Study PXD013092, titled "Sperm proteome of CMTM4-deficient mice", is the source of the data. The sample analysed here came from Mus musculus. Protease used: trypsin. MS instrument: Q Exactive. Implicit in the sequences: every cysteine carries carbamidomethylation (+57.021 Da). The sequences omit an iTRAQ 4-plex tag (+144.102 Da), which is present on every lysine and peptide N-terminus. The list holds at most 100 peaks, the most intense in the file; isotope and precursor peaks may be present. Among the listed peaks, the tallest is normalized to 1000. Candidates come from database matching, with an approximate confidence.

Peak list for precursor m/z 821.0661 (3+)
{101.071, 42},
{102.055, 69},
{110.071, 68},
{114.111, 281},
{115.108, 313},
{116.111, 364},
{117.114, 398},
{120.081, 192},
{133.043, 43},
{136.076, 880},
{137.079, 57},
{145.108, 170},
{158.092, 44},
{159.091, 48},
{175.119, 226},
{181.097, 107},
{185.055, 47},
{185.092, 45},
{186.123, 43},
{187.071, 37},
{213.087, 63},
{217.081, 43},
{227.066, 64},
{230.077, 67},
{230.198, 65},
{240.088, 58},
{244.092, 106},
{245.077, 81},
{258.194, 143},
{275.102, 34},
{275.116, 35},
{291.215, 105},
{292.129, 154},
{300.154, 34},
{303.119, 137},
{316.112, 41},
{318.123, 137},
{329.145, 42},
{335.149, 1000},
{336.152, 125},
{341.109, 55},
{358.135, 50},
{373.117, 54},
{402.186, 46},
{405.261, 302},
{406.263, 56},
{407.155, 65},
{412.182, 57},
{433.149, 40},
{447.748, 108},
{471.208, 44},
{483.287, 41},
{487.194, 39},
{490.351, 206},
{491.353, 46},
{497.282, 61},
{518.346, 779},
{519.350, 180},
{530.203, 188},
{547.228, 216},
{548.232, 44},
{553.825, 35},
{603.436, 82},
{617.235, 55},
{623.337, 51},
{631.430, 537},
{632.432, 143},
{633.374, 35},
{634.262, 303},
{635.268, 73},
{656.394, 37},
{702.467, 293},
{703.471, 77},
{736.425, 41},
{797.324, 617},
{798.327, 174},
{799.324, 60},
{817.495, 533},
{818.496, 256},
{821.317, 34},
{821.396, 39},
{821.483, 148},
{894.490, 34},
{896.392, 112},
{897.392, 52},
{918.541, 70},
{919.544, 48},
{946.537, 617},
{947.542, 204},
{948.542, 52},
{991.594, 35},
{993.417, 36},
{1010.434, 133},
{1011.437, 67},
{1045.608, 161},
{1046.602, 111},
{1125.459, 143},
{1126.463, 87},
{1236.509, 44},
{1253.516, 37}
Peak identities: y1+ 175.119; y2+ 335.149; y4+ 547.228; y5+ 634.262; y6+ 797.324; y7+ 896.392; y8+ 1010.434; y9+ 1125.459; y10+ 1253.516; b1+ 258.194; b2+ 405.261; b3+ 518.346; b4+ 631.430; b5+ 702.467; b6+ 817.495; b7+ 946.537; b8+ 1045.608; y1-NH3+ 158.092; y2-NH3+ 318.123; y3-NH3+ 433.149; y3-NH3++ 217.081; y4-NH3+ 530.203; y5-NH3+ 617.235; y8-NH3+ 993.417; a1+ 230.198; a3+ 490.351; a4+ 603.436; a7+ 918.541; internal SP 185.092; internal AD 187.071; internal PD 213.087; internal DE-H2O 227.066; internal DN 230.077; internal QD 244.092; internal DE 245.077; internal YQ 292.129; internal LAD 300.154; internal ADE 316.112; internal DNV 329.145; internal QDN 358.135; internal PDC 373.117; internal YQD 407.155; imm(Q) 101.071; imm(E) 102.055; imm(F) 120.081; imm(C(cam)) 133.043; imm(Y) 136.076; whole tag 145.108; reporter 114.111; reporter 115.108; reporter 116.111; reporter 117.114; imm(Y) M+1 137.079; y2+ M+1 336.152; b2+ M+1 406.263; a3+ M+1 491.353; b3+ M+1 519.350; y4+ M+1 548.232; b4+ M+1 632.432; y5+ M+1 635.268; b5+ M+1 703.471; y6+ M+1 798.327; y6+ M+2 799.324; b6+ M+1 818.496; y7+ M+1 897.392; a7+ M+1 919.544; b7+ M+1 947.542; b7+ M+2 948.542; y8+ M+1 1011.437; b8+ M+1 1046.602; y9+ M+1 1126.463
Sequence: LFLLADEVYQDNVYSPDCR
How sure: 0.99
Formula: C107[13C]3H165N26[15N]O35S
Monoisotopic mass: 2460.1753 Da
Precursor mass error: +0.5 ppm
Intensity explained: 88%
Cleavages seen: 17 of 18
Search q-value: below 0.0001
Protein's organism: Mus musculus